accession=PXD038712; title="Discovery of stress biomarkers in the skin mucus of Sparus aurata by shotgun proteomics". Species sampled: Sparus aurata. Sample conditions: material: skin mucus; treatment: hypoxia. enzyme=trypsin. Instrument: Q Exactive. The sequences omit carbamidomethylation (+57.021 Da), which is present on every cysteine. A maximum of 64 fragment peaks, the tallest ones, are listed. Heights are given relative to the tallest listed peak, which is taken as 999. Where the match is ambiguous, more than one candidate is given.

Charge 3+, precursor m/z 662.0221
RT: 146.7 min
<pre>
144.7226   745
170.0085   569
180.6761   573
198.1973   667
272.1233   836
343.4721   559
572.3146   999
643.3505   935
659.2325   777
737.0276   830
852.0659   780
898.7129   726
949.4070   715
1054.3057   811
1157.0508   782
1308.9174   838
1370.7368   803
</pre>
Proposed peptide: DGVILCELINTLAPNSVR
Posterior probability: 0.60
Labelled peaks: 572.31 is y5, 643.35 is y6, 272.12 is b3